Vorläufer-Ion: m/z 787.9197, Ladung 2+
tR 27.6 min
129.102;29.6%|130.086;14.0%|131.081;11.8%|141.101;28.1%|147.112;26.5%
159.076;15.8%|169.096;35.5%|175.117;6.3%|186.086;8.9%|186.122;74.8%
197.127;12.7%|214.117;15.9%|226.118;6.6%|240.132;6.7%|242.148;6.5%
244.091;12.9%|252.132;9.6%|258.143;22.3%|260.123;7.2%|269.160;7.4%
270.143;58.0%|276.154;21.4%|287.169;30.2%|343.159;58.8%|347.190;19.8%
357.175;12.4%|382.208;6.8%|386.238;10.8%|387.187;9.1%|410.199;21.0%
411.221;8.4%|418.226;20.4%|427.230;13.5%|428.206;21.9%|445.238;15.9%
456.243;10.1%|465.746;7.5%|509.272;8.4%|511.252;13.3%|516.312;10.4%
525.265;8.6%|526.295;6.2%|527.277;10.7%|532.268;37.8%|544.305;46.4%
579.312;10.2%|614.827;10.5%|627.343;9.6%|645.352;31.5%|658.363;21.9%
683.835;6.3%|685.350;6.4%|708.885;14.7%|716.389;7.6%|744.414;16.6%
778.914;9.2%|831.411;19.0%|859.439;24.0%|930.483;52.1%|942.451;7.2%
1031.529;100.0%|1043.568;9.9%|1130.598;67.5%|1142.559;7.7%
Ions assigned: 147.112 (y1), 276.154 (y2), 347.190 (y3), 418.226 (y4), 532.268 (y5), 744.414 (y7), 859.439 (y8), 1031.529 (y10), 1130.598 (y11), 658.363 (y12 2+), 708.885 (y13 2+), 159.076 (b2), 260.123 (b3), 445.238 (b4), 544.305 (b5), 645.352 (b6), 716.389 (b7), 831.411 (b8), 930.483 (b9), 465.746 (b9 2+), 1043.568 (b10), 579.312 (b11 2+), 614.827 (b12 2+), 129.102 (y1-H2O), 130.086 (y1-NH3), 258.143 (y2-H2O), 427.230 (b4-H2O), 526.295 (b5-H2O), 527.277 (b5-NH3), 627.343 (b6-H2O), 131.081 (a2), 516.312 (a5), 778.914 (precursor-H2O 2+), 186.086 (internal NA), 269.160 (internal TK(+57.02)-H2O), 287.169 (internal TK(+57.02)), 386.238 (internal TK(+57.02)V), 387.187 (internal VTAD)
Ranked matches:
#1 SATK(+57.02)VTADVINAAEK [90%]
PTMs: carbamidomethylation on K4
Elemental formula: C66H115N19O25
Theoretical neutral mass: 1573.8312 Da
Matched intensity: 63%
Protein: D-3-phosphoglycerate dehydrogenase (PHGDH, O43175)
Protein positions: 55-69
Organism: Homo sapiens
Observed mass: 1573.825 Da

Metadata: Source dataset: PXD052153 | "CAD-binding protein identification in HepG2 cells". Species of origin: Homo sapiens. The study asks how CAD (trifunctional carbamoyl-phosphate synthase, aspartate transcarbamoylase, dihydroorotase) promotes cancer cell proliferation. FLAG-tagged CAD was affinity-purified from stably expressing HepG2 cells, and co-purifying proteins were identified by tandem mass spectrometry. The sample: strain: HepG2; material: cell lysate; genotype: stable expression of FLAG-tagged CAD; treatment: pull-down with bait FLAG-CAD; extract: anti-FLAG M2 affinity purification, on-bead tryptic digest. The peptides result from digestion with trypsin. The instrument in this experiment was Q Exactive; ions were fragmented by HCD.